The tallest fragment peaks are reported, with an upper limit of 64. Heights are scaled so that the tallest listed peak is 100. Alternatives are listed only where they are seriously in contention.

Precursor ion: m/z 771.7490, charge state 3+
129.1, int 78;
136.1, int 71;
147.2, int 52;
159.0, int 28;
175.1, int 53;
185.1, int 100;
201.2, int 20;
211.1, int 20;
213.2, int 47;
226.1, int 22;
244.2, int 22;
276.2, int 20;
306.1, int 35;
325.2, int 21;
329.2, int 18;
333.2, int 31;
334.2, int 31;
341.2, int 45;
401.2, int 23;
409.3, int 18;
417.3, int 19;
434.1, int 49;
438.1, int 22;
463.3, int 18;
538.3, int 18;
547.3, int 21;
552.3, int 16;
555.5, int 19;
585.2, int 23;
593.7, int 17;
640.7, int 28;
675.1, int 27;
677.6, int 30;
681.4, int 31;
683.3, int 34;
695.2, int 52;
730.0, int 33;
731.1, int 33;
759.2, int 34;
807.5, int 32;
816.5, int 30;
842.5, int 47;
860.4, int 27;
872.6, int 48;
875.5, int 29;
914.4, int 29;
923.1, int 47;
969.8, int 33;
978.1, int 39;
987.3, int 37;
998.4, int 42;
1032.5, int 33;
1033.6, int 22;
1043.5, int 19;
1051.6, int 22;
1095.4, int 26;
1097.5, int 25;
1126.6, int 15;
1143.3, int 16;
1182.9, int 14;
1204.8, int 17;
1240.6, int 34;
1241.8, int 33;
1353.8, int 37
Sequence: VLQQTLNYLNQGVSHALTWK [0.99]
Modifications: none
Calculated mass: 2312.2277 Da
Mass error: -1.1 ppm
Explained intensity: 52%
Bonds covered: 15 of 19
Protein's organism: Xenopus laevis
Neutral mass: 2312.225 Da
What each peak is: y1-H2O+ 129.1 | imm. Y 136.1 | y1+ 147.2 | imm. W 159.0 | a2+ 185.1 | b2+ 213.2 | y2+ 333.2 | b3+ 341.2 | y3-NH3+ 417.3 | y3+ 434.1 | y4+ 547.3 | b5-H2O+ 552.3 | b10-H2O++ 585.2 | y12++ 677.6 | b6+ 683.3 | y13++ 759.2 | y7+ 842.5 | y15++ 872.6 | y16-NH3++ or y16-H2O++ 914.4 | y16++ 923.1 | y17++ 987.3 | y9+ 998.4 | y10+ 1126.6 | y11+ 1240.6 | y11+ 13C 1241.8 | y12+ 1353.8

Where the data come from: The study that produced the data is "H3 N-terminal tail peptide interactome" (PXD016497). The analysed material came from Xenopus laevis. The sample: material: egg extract; extract: biotinylated H3.3 N-terminal tail peptide pull-down, streptavidin beads. The protease used was trypsin. The spectra come from Orbitrap Fusion, and fragmentation was by HCD. MS2 resolution: low (0.5 m/z tolerance).